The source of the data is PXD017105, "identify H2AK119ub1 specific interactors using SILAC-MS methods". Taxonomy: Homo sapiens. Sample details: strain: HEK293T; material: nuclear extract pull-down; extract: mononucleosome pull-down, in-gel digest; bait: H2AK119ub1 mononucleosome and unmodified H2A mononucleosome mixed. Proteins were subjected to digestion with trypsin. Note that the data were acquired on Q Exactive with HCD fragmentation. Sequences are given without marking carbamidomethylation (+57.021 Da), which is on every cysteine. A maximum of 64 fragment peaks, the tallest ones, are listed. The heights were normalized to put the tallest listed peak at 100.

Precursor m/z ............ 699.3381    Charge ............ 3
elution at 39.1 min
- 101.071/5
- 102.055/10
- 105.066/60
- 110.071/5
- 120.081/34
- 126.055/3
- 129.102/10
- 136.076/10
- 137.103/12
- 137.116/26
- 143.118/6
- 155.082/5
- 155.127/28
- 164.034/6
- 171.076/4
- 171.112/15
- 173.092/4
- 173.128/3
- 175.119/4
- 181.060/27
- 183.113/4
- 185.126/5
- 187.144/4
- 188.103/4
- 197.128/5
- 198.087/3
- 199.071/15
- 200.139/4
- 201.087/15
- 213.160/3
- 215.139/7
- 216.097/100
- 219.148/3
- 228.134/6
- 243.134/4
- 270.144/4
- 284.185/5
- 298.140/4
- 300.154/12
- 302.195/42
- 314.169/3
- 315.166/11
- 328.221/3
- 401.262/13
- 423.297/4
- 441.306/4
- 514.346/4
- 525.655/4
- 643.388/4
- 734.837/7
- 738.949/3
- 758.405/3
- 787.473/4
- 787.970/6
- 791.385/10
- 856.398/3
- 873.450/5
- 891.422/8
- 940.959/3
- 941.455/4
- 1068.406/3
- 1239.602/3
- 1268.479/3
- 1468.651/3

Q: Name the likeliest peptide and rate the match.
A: SQVAELNDDDK(+8.01)DDEIVFK(+8.01) 0.99

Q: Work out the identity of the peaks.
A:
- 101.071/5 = immonium Q
- 102.055/10 = immonium E
- 105.066/60 = n/a
- 110.071/5 = n/a
- 120.081/34 = immonium F
- 126.055/3 = n/a
- 129.102/10 = n/a
- 136.076/10 = n/a
- 137.103/12 = n/a
- 137.116/26 = y1-H2O
- 143.118/6 = internal VA-CO
- 155.082/5 = n/a
- 155.127/28 = y1
- 164.034/6 = n/a
- 171.076/4 = n/a
- 171.112/15 = internal VA
- 173.092/4 = internal AE-CO
- 173.128/3 = n/a
- 175.119/4 = n/a
- 181.060/27 = n/a
- 183.113/4 = n/a
- 185.126/5 = n/a
- 187.144/4 = n/a
- 188.103/4 = a2
- 197.128/5 = n/a
- 198.087/3 = b2-H2O
- 199.071/15 = b2-NH3
- 200.139/4 = internal QV-CO
- 201.087/15 = internal AE
- 213.160/3 = internal IV
- 215.139/7 = internal EL-CO
- 216.097/100 = b2
- 219.148/3 = n/a
- 228.134/6 = internal QV
- 243.134/4 = internal EL
- 270.144/4 = n/a
- 284.185/5 = y2-H2O
- 298.140/4 = b3-NH3
- 300.154/12 = internal VAE
- 302.195/42 = y2
- 314.169/3 = internal AEL
- 315.166/11 = b3
- 328.221/3 = n/a
- 401.262/13 = y3
- 423.297/4 = n/a
- 441.306/4 = n/a
- 514.346/4 = y4
- 525.655/4 = n/a
- 643.388/4 = y5
- 734.837/7 = y12++
- 738.949/3 = n/a
- 758.405/3 = n/a
- 787.473/4 = n/a
- 787.970/6 = n/a
- 791.385/10 = y13++
- 856.398/3 = n/a
- 873.450/5 = y7
- 891.422/8 = y15++
- 940.959/3 = y16++
- 941.455/4 = y16++ isotope
- 1068.406/3 = n/a
- 1239.602/3 = y10
- 1268.479/3 = n/a
- 1468.651/3 = n/a

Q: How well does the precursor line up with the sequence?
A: Calc. m/z 699.3382, error -0.2 ppm.